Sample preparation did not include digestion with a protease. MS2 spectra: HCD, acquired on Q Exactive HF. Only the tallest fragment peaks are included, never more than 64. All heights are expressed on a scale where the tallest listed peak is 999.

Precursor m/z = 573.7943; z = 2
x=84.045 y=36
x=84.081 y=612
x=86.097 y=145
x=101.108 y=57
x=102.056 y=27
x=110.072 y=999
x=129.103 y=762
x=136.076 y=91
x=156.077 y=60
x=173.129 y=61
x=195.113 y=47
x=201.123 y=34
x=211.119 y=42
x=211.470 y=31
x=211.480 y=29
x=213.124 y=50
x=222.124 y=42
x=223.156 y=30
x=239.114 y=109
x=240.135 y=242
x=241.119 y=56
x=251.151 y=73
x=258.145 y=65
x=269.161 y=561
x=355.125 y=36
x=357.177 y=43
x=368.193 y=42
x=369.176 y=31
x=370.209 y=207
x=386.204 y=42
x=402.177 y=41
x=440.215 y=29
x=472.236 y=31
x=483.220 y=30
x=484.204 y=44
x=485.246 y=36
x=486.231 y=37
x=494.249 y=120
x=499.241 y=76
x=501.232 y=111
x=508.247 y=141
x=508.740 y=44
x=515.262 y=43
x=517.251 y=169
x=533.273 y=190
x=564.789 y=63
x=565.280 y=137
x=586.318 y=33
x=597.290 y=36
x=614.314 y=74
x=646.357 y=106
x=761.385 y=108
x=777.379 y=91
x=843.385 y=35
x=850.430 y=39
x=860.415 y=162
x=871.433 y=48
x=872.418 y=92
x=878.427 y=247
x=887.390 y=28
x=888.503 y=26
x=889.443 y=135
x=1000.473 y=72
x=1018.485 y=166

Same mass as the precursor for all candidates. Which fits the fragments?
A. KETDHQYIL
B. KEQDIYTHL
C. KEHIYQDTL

Candidate B.

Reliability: near certain, 99%
What each peak is: 84.05 (imm. E-H2O), 84.08 (imm. K-NH3), 86.10 (imm. L/I), 101.11 (a(1)), 102.06 (imm. E), 110.07 (imm. H), 136.08 (imm. Y), 211.12 (int. TH-CO), 239.11 (int. TH), 240.14 (b(2)-H2O), 241.12 (b(2)-NH3), 251.15 (y(2)-H2O), 258.15 (b(2)), 269.16 (y(2)), 357.18 (int. QDI), 368.19 (b(3)-H2O), 369.18 (b(3)-NH3), 370.21 (y(3)), 386.20 (b(3)), 402.18 (int. YTH), 483.22 (b(4)-H2O), 484.20 (b(4)-NH3), 499.24 (b(8)-H2O++), 501.23 (b(4)), 508.25 (b(8)++), 515.26 (y(4)-H2O), 533.27 (y(4)), 564.79 (prec-H2O++), 565.28 (prec-NH3++), 586.32 (a(5)), 597.29 (b(5)-NH3), 614.31 (b(5)), 646.36 (y(5)), 761.39 (y(6)), 777.38 (b(6)), 850.43 (a(7)), 860.42 (b(7)-H2O), 871.43 (y(7)-H2O), 872.42 (y(7)-NH3), 878.43 (b(7)), 889.44 (y(7)), 1000.47 (y(8)-H2O), 1018.49 (y(8))